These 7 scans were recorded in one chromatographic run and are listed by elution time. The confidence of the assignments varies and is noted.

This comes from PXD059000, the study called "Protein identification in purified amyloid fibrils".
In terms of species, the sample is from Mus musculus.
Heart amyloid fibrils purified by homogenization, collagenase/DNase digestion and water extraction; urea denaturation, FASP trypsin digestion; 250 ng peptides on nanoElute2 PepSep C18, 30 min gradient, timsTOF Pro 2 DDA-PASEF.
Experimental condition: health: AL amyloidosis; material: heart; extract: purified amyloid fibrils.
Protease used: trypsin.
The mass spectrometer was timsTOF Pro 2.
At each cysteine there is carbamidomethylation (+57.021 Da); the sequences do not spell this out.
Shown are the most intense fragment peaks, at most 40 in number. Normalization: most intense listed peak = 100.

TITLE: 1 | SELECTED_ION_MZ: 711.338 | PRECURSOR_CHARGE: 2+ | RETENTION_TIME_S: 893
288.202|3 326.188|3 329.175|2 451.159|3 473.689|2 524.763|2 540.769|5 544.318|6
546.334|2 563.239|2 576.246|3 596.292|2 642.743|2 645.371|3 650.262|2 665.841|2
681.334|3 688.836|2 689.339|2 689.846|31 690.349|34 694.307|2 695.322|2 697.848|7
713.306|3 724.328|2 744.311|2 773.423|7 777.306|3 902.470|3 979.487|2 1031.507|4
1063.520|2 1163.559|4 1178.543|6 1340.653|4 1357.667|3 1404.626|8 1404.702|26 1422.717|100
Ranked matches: {"[+27.9949]-SKM[+15.9949]EEQTQQIR": "40%", "something else": "60%"}
Fragment ions: 773.42 y6; 544.32 y4; 1178.54 y9; 1031.51 y8; 777.31 b6; 288.20 y2; 713.31 b6-CH4SO; 645.37 y5; 902.47 y7

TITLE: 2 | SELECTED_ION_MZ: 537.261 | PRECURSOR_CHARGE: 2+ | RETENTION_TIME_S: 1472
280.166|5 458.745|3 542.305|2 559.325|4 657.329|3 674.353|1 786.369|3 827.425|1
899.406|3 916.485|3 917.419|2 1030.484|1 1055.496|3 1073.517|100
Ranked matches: {"[+27.9949]-ELEDLRDR": "85%", "something else": "15%"}
Fragment ions: 1073.52 prec; 280.17 y4^2+; 559.33 y4; 899.41 b7; 657.33 y5-NH3; 458.75 y7^2+; 786.37 y6-NH3; 916.49 y7; 542.31 y4-NH3; 674.35 y5

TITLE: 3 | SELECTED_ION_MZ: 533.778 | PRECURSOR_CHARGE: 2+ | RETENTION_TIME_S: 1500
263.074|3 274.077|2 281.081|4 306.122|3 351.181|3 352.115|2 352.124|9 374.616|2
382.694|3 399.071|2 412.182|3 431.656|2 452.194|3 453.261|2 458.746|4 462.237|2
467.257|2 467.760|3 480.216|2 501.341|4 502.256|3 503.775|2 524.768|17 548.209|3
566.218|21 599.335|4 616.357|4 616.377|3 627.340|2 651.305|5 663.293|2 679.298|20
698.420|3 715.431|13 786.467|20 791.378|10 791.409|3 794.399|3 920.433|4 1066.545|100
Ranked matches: {"[+27.9949]-DHAVDLIQK": "85%", "something else": "15%"}
Fragment ions: 1066.55 prec; 566.22 b5; 679.30 b6; 786.47 y7; 524.77 prec-H2O^2+; 715.43 y6; 352.12 b3; 651.31 a6; 501.34 y4; 599.34 y5-NH3; 616.36 y5; 920.43 b8; 548.21 b5-H2O; 698.42 y6-NH3; 263.07 b2-H2O; 453.26 y8-H2O^2+

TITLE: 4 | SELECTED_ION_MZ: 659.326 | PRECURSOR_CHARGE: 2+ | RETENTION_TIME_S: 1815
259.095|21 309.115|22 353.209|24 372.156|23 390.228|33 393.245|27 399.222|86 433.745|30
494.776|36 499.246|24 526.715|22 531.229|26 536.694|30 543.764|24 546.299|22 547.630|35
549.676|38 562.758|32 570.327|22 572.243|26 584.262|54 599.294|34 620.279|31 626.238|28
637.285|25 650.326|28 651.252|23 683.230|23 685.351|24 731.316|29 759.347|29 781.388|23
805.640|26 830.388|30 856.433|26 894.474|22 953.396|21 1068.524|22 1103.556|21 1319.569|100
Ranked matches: {"AVLDVAETGTEAAA": "60%", "something else": "40%"}
Fragment ions: 399.22 b4; 620.28 y7; 731.32 y8-H2O; 650.33 prec-H2O^2+; 856.43 b9; 1068.52 b11-H2O

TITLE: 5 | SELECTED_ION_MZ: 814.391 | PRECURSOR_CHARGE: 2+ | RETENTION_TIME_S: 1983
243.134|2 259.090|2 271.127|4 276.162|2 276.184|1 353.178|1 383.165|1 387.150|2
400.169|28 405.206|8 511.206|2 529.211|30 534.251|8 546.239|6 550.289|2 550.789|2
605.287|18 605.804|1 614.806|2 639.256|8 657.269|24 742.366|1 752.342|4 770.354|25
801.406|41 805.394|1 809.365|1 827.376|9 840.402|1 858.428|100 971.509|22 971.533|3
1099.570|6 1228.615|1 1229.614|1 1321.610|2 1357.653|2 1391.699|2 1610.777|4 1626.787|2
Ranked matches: {"[+27.9949]-ELEEQLGPVAEETR": "85%", "something else": "15%"}
Fragment ions: 858.43 y8; 801.41 y7; 529.21 b4; 400.17 b3; 770.35 b6; 657.27 b5; 971.51 y9; 605.29 y5; 827.38 b7; 534.25 y4; 639.26 b5-H2O; 405.21 y3; 1099.57 y10; 752.34 b6-H2O; 271.13 b2; 387.15 int(EEQ); 550.79 y10^2+ isotope; 550.29 y10^2+; 511.21 b4-H2O; 1357.65 y12; 614.81 y11^2+; 276.16 y2; 259.09 int(EE); 243.13 a2; 809.37 b7-H2O; 1229.61 y11 isotope; 1228.62 y11; 805.39 prec-H2O^2+; 605.80 y11-H2O^2+

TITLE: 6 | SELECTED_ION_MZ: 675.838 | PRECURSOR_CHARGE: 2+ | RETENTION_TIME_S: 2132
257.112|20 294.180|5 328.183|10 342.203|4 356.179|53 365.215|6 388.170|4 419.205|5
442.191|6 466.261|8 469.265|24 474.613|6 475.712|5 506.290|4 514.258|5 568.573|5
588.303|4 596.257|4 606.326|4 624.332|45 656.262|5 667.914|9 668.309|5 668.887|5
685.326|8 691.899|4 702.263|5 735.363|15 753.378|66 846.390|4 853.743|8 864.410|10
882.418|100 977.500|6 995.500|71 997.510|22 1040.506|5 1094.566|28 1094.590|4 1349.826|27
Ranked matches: {"[+27.9949]-EVVLEEGTTAFK": "90%"}
Fragment ions: 882.42 y8; 995.50 y9; 753.38 y7; 356.18 b3; 624.33 y6; 1094.57 y10; 469.27 b4; 257.11 b2; 735.36 y7-H2O; 864.41 y8-H2O; 328.18 a3; 466.26 y4; 365.22 y3; 977.50 y9-H2O; 294.18 y2; 342.20 int(VLE); 606.33 y6-H2O

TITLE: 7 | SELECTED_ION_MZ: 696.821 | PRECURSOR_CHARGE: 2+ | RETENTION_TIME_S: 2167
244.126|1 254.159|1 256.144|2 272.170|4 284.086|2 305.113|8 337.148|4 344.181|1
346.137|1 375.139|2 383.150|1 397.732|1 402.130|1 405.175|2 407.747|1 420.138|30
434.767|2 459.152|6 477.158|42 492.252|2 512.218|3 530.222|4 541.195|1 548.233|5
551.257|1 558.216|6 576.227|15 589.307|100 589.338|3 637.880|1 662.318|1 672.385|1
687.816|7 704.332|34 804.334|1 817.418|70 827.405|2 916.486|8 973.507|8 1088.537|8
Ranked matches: {"[+27.9949]-FEDGVLDPGYPR": "90%"}
Fragment ions: 589.31 y5; 817.42 y7; 477.16 b4; 704.33 y6; 420.14 b3; 576.23 b5; 973.51 y9; 305.11 b2; 1088.54 y10; 916.49 y8; 687.82 prec-H2O^2+; 558.22 b5-H2O; 459.15 b4-H2O; 548.23 a5; 272.17 y2; 492.25 y4; 254.16 y2-H2O; 402.13 b3-H2O; 804.33 b7